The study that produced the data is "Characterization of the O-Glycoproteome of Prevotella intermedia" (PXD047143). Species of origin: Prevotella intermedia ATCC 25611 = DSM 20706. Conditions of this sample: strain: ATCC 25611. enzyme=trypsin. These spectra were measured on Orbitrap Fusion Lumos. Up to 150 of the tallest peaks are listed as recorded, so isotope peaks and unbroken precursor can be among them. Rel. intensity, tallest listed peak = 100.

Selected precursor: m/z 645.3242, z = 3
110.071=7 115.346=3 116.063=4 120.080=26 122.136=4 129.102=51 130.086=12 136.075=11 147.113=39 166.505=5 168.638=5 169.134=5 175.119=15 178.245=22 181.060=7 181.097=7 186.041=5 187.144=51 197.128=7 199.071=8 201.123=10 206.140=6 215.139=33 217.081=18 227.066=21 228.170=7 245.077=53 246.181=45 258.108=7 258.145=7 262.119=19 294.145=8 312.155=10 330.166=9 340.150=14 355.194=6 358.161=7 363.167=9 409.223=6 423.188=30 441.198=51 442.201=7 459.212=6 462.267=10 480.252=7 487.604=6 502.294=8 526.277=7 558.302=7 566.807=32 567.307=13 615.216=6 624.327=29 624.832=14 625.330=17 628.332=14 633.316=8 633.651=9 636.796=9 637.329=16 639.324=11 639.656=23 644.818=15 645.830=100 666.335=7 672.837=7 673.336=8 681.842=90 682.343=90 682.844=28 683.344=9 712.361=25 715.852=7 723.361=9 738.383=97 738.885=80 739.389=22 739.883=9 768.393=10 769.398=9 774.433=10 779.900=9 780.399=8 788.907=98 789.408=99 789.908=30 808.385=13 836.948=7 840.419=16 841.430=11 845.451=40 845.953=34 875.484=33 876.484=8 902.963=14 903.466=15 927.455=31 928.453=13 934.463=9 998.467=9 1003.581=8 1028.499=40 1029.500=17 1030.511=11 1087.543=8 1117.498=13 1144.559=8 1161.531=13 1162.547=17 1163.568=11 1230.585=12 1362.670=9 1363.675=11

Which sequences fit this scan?
* EDLTIDDEKTKAEAEVK (firm, 99%)

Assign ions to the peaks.
- 129.10: y1-H2O
- 130.09: y1-NH3
- 147.11: y1
- 187.14: internal-LT-CO
- 197.13: internal-LT-H2O
- 215.14: internal-LT
- 217.08: a2
- 227.07: b2-H2O
- 228.17: y2-H2O
- 245.08: b2
- 246.18: y2
- 258.15: internal-EK
- 330.17: a3
- 340.15: b3-H2O
- 358.16: b3
- 441.20: b4-H2O
- 442.20: b4-H2O iso1
- 459.21: b4
- 502.29: y9++
- 526.28: y14+++
- 558.30: y10-NH3++
- 624.33: y11++
- 624.83: y11++ iso1
- 628.33: y6-H2O
- 639.32: p-H2O+++
- 639.66: p-H2O+++ iso1
- 672.84: y12-H2O++
- 673.34: y12-H2O++ iso1
- 681.84: y12++
- 682.34: y12++ iso1
- 682.84: y12++ iso2
- 683.34: y12++ iso3
- 738.38: y13++
- 738.89: y13++ iso1
- 739.39: y13++ iso2
- 774.43: y7
- 779.90: y14-H2O++
- 780.40: y14-H2O++ iso1
- 788.91: y14++
- 789.41: y14++ iso1
- 789.91: y14++ iso2
- 845.45: y15++
- 845.95: y15++ iso1
- 875.48: y8
- 876.48: y8 iso1
- 902.96: y16++
- 903.47: y16++ iso1
- 1003.58: y9
- 1362.67: y12
- 1363.68: y12 iso1
Probably co-isolated: FNTSQSYSISR, 2+, precursor 645.31. Ions: y1 175.12, b2 262.12, b3 363.17, y4 462.27, y5 625.33, y6 712.36, y7 840.42, y8 927.46, y9 1028.50